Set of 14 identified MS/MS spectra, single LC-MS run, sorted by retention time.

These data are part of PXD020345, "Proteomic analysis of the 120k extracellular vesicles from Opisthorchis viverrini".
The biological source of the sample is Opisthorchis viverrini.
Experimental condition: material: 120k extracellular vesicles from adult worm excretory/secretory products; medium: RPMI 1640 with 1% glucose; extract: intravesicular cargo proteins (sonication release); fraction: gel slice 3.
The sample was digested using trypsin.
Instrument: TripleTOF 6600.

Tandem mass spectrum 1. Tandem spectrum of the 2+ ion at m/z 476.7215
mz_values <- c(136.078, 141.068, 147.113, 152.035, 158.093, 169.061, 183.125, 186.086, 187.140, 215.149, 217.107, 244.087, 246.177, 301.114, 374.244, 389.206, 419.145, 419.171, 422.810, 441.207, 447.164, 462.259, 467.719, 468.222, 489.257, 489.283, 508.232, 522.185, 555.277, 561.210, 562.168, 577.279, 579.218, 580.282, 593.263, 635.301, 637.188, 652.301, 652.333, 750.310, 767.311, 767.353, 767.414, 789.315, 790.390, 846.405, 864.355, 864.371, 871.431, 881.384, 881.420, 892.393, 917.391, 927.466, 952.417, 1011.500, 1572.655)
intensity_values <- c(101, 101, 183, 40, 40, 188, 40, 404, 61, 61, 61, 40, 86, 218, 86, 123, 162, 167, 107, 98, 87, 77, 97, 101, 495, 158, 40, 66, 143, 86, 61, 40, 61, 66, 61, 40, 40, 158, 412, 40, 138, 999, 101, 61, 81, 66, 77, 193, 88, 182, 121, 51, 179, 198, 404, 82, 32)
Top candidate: ANDYDQVK
Probability: 0.99
Next best: none
Modified residues: none | Formula: C40H61N11O16 | Observed mass: 951.428 Da | Order not shown by the fragments: none
Labelled peaks: y(6) at 767.35 | y(4) at 489.26 | y(5) at 652.33 | b(2) at 186.09 | b(3) at 301.11 | y(7)-NH3 at 864.37 | b(2)-NH3 at 169.06 | y(1) at 147.11 | y(7) at 881.38 | parent-NH3^2 at 468.22 | Imm-Y at 136.08 | y(7)^2 at 441.21 | parent-H2O^2 at 467.72 | b(4)-NH3 at 447.16 | y(2) at 246.18 | y(3) at 374.24 | b(5)-H2O at 561.21 | internal-DYDQ at 522.19 | b(5)-NH3 at 562.17 | b(7)-NH3 at 789.32 | b(5) at 579.22 | a(2) at 158.09 | y(5)-NH3 at 635.30 | y(6)-NH3 at 750.31

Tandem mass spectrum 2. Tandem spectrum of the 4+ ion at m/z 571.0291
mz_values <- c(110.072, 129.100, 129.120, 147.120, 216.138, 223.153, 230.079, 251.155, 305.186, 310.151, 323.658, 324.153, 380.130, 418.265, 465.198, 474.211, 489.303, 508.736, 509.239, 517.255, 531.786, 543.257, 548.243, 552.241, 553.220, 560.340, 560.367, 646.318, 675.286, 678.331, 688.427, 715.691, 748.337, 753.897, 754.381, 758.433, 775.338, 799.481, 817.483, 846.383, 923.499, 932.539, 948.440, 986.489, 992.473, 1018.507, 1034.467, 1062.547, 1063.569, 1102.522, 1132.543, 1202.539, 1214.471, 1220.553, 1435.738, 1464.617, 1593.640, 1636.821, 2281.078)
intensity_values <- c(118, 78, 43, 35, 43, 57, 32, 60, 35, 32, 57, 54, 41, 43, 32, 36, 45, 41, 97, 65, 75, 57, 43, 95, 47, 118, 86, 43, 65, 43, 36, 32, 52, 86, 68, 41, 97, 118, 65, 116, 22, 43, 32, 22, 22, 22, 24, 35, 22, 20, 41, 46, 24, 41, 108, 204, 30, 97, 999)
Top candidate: HIEEHEATSSVEDEKAALASK
Probability: 0.99
Next best: none
Modified residues: none | Formula: C95H153N27O38 | Source protein: Innexin (inx, A0A075A425) | Observed mass: 2280.087 Da | Order not shown by the fragments: H1-I2, S10-V11, A19-K21
Labelled peaks: b(13) at 1464.62 | Imm-H at 110.07 | y(6) at 560.34 | y(8)-H2O at 799.48 | b(7) at 846.38 | y(14) at 1435.74 | b(4) at 509.24 | b(6) at 775.34 | b(10)-H2O^2 at 552.24 | y(15)^2 at 753.90 | y(1)-H2O at 129.10 | y(8) at 817.48 | b(12)^2 at 675.29 | b(2) at 251.16 | a(2) at 223.15 | b(5)^2 at 323.66 | b(11)-H2O at 1202.54 | y(5) at 489.30 | b(5) at 646.32 | y(9) at 932.54 | y(2)-H2O at 216.14 | y(4) at 418.27 | b(11) at 1220.55 | b(9)-H2O^2 at 508.74 | y(7) at 688.43 | b(8)^2 at 474.21 | y(3) at 305.19 | b(8)-H2O^2 at 465.20 | b(14) at 1593.64 | b(9) at 1034.47

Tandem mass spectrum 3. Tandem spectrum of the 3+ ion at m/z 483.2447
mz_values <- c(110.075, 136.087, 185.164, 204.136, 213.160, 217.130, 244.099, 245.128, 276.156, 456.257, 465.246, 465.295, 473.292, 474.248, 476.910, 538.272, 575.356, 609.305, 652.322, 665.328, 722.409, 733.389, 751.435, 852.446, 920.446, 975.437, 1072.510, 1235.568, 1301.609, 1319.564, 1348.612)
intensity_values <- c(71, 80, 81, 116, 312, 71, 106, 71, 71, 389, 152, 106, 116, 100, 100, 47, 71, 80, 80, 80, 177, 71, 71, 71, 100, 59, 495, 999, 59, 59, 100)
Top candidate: VLYPIDHNYEGK
Probability: 0.99
Next best: none
Modified residues: none | Formula: C67H98N16O20 | Source protein: Alpha-1,4 glucan phosphorylase (T265_15374, A0A074YZM5) | Observed mass: 1446.712 Da | Order not shown by the fragments: I5-E10
Labelled peaks: y(10) at 1235.57 | y(9) at 1072.51 | b(2) at 213.16 | y(2) at 204.14 | b(4) at 473.29 | y(11) at 1348.61 | a(2) at 185.16 | y(10)-H2O^2 at 609.31 | y(8) at 975.44 | b(11) at 1301.61

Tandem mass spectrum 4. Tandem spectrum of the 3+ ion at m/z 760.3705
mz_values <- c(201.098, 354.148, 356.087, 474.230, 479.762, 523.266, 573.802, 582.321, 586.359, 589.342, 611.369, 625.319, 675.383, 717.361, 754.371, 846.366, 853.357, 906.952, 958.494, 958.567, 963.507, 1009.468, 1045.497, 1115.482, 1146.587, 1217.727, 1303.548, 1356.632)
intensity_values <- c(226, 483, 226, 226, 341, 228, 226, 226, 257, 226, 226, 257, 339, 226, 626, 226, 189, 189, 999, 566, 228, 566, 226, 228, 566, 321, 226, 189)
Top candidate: ESHIDTYTSVTSPWSSTKPR
Probability: 0.90
Next best: none
Modified residues: none | Formula: C99H151N27O35 | Source protein: CD36 family protein (T265_09677, A0A074Z504) | Observed mass: 2278.090 Da | Order not shown by the fragments: E1-H3, D5-Y7, T8-V10, P13-W14, S15-R20
Labelled peaks: y(8) at 958.49 | parent-H2O^3 at 754.37 | y(10) at 1146.59 | b(3) at 354.15 | y(8)^2 at 479.76 | y(6) at 675.38 | y(9)^2 at 523.27 | y(17)^2 at 963.51 | b(10)-H2O at 1115.48 | y(10)^2 at 573.80 | y(13)^2 at 717.36 | b(7) at 846.37 | b(12)-H2O at 1303.55 | y(16)^2 at 906.95

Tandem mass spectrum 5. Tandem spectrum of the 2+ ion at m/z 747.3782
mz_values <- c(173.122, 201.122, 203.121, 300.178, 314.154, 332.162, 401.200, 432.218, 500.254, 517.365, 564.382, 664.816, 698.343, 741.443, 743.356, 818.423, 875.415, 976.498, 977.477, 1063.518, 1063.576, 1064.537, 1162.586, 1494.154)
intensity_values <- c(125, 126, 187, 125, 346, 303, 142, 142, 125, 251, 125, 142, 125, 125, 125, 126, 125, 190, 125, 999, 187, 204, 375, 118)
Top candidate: VTMVSTGDGEIGISK
Probability: 0.90
Next best: none
Modified residues: none | Formula: C62H108N16O24S | Source protein: Flotillin C-terminal domain-containing protein (T265_04251, A0A074ZNV0) | Observed mass: 1492.742 Da | Order not shown by the fragments: V1-T2, T6-G7, D8-K15
Labelled peaks: y(11) at 1063.52 | y(12) at 1162.59 | b(3)-H2O at 314.15 | b(3) at 332.16 | y(11) 13C at 1064.54 | y(10) at 976.50 | y(8)-NH3^2 at 401.20 | b(2) at 201.12 | y(8) at 818.42 | b(5)-H2O at 500.25

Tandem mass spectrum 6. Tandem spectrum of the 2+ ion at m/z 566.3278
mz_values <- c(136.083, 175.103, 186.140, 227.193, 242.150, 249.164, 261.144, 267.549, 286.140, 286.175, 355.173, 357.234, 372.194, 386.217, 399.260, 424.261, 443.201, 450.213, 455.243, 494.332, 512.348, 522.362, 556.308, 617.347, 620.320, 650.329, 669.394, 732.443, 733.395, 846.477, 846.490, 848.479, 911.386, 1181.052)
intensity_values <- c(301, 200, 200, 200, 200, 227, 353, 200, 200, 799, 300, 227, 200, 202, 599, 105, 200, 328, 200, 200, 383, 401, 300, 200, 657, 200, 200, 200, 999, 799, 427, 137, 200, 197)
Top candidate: ATIIIGLM(ox)QR
Probability: 0.90
Next best: none
Modified residues: oxidation on M8 | Formula: C49H90N14O14S | Observed mass: 1130.641 Da | Order not shown by the fragments: A1-I3, G6-L7, M8-R10
Labelled peaks: y(6) at 733.40 | b(3) at 286.18 | y(5) at 620.32 | b(4) at 399.26 | y(7) at 846.49 | b(5) at 512.35 | y(3) at 450.21 | y(3)-CH4SO at 386.22 | b(5)-H2O at 494.33

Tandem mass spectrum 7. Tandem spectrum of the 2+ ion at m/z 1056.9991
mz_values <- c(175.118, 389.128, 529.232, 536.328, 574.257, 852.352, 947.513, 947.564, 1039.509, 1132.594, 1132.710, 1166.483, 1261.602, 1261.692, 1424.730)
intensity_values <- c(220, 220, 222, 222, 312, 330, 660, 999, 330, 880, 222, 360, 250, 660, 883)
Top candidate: SDGEVSNYEGQPSQVLFTR
Probability: 0.90
Next best: none
Modified residues: none | Formula: C90H137N25O34 | Observed mass: 2111.984 Da | Order not shown by the fragments: S1-E4, V5-N7, G10-Q11, P12-V15, L16-T18
Labelled peaks: y(12) at 1424.73 | y(10) at 1132.59 | y(8) at 947.51 | y(11) at 1261.69 | b(11) at 1166.48 | b(8) at 852.35 | y(4) at 536.33 | y(1) at 175.12 | b(4) at 389.13

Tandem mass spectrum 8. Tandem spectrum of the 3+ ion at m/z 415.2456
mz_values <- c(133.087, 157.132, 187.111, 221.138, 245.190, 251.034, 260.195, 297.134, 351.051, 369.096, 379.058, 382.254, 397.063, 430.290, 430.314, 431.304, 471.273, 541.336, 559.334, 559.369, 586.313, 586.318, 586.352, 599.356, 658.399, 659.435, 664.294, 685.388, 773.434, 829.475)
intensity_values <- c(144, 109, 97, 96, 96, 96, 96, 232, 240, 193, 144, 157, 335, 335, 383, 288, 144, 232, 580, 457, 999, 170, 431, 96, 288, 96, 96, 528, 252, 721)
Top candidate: KALSADVEGLLK
Probability: 0.90
Next best: none
Modified residues: none | Formula: C55H98N14O18 | Observed mass: 1242.715 Da | Order not shown by the fragments: K1-A5, G9-L10, L11-K12
Labelled peaks: y(5) at 559.33 | b(7) at 685.39 | y(4) at 430.31 | y(6) at 658.40 | y(7) at 773.43 | y(5)-H2O at 541.34 | b(6) at 586.32 | b(4)-H2O at 382.25 | b(5) at 471.27 | y(2) at 260.20

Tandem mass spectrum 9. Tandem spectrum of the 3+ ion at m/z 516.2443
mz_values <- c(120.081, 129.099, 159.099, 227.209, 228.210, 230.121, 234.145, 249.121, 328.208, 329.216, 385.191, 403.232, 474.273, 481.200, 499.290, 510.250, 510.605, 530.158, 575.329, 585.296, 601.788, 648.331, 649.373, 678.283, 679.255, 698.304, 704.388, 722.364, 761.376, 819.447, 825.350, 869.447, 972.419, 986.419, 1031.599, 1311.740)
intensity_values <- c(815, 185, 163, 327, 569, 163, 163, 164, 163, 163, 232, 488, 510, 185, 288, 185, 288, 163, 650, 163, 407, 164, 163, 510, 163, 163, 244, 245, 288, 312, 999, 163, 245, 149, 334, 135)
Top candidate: KM(ox)TDGEFFTALDR
Probability: 0.90
Next best: none
Modified residues: oxidation on M2 | Formula: C67H103N17O23S | Source protein: non-specific serine/threonine protein kinase (T265_12534, A0A075A614) | Observed mass: 1545.711 Da | Order not shown by the fragments: K1-E6, L11-R13
Labelled peaks: b(7) at 825.35 | Imm-F at 120.08 | y(5) at 575.33 | y(4) at 474.27 | b(6) at 678.28 | y(3) at 403.23 | b(8) at 972.42 | y(6)-H2O at 704.39 | parent-H2O^3 at 510.25 | internal-FT at 249.12 | y(7) at 869.45

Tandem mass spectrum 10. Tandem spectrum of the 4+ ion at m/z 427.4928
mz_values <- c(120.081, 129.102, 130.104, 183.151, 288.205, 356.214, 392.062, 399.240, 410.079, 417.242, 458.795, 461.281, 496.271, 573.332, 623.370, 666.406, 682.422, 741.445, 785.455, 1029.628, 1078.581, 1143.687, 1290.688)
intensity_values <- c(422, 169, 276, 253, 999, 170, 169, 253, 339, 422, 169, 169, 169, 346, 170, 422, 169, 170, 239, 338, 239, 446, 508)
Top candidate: TEKPIIHPINFELR
Probability: 0.90
Next best: none
Modified residues: none | Formula: C79H127N21O21 | Source protein: Uncharacterized protein (T265_02944, A0A074ZXP7) | Observed mass: 1705.942 Da | Order not shown by the fragments: T1-I6, H7-I9, L13-R14
Labelled peaks: y(2) at 288.21 | b(11) at 1290.69 | b(10) at 1143.69 | Imm-F at 120.08 | y(3) at 417.24 | y(11)-NH3^2 at 666.41 | b(9) at 1029.63 | y(3)-H2O at 399.24 | b(6) at 682.42

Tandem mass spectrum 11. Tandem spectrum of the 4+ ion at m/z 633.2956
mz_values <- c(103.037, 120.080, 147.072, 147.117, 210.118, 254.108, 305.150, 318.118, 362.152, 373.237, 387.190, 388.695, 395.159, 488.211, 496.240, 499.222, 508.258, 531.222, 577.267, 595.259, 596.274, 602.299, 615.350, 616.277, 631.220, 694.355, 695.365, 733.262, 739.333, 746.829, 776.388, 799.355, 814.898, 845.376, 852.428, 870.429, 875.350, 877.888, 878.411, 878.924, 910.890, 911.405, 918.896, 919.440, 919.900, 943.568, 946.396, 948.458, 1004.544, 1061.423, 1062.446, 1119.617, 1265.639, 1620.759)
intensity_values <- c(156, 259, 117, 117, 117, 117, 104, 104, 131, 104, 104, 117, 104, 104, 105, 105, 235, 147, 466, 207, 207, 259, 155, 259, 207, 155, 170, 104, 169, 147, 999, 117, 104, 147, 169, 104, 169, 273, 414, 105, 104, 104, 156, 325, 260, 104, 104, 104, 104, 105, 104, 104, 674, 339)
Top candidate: HEQLSVSEITHAC(cam)FDPSSQMVK
Probability: 0.90
Next best: none
Modified residues: carbamidomethylation on C13 | Formula: C107H168N30O37S2 | Observed mass: 2529.153 Da | Order not shown by the fragments: H1-Q3, S7-E8, I9-C13, F14-D15, P16-V21
Labelled peaks: y(7) at 776.39 | b(5)-H2O at 577.27 | y(14) at 1620.76 | b(15)^2 at 877.89 | Imm-F at 120.08 | b(4) at 508.26 | b(5) at 595.26 | y(16)^2 at 918.90 | b(6) at 694.36 | internal-PSSQM at 531.22 | b(13)^2 at 746.83 | y(1) at 147.12 | y(7)^2 at 388.70 | b(3) at 395.16

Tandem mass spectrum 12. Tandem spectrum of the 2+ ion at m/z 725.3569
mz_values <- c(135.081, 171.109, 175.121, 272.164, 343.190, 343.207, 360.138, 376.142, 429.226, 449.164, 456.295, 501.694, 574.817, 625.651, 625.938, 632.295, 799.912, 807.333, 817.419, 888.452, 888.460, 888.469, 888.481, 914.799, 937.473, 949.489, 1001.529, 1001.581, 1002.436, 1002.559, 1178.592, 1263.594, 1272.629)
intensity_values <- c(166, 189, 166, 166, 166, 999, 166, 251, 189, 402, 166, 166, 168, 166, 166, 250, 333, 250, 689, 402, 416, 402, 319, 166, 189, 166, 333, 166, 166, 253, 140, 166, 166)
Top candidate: SVDM(ox)LADM(ox)VLAPR
Probability: 0.99
Next best: none
Modified residues: oxidation on M4 and oxidation on M8 | Formula: C60H104N16O21S2 | Source protein: CD36 family protein (T265_09677, A0A074Z504) | Observed mass: 1448.699 Da | Order not shown by the fragments: S1-V2, D3-M4, D7-V9
Labelled peaks: y(3) at 343.21 | y(7) at 817.42 | y(8) at 888.46 | b(4) at 449.16 | y(9) at 1001.53 | y(11)^2 at 632.30 | y(1) at 175.12 | y(2) at 272.16 | y(6)-NH3^2 at 343.19 | y(4) at 456.30 | y(11) at 1263.59

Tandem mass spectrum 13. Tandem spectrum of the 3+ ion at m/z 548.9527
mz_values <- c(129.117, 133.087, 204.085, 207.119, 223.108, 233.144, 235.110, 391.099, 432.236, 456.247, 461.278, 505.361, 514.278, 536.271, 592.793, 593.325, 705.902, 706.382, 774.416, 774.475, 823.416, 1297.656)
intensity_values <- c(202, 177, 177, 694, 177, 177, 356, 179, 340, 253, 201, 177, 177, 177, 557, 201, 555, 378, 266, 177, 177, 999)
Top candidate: SFLIGTDHGWVASVR
Probability: 0.90
Next best: none
Modified residues: none | Formula: C75H113N21O21 | Observed mass: 1643.836 Da | Order not shown by the fragments: S1-F2, G5-D7, G9-R15
Labelled peaks: y(12) at 1297.66 | a(2) at 207.12 | y(11)^2 at 592.79 | y(13)^2 at 705.90 | b(2) at 235.11 | y(7) at 774.42 | y(8)^2 at 456.25 | Imm-R at 129.12 | b(4) at 461.28

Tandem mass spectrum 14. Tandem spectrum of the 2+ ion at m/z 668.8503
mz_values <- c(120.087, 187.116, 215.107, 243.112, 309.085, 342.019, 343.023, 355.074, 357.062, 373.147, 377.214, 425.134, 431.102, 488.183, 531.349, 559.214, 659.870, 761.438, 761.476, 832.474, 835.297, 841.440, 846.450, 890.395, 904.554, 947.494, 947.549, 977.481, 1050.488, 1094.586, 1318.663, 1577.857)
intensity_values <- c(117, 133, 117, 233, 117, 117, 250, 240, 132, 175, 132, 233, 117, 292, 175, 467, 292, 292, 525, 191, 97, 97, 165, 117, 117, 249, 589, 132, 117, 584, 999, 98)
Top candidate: QNFDAMVTGIIK
Probability: 0.90
Next best: none
Modified residues: none | Formula: C59H97N15O18S | Observed mass: 1335.686 Da | Order not shown by the fragments: Q1-N2, M6-V7, T8-K12
Labelled peaks: y(9) at 947.55 | y(10) at 1094.59 | y(7) at 761.48 | b(5)-NH3 at 559.21 | b(4)-NH3 at 488.18 | parent-H2O^2 at 659.87 | b(2) at 243.11 | y(8) at 832.47 | y(5) at 531.35 | b(3)-NH3 at 373.15 | a(2) at 215.11 | b(8)-NH3 at 890.40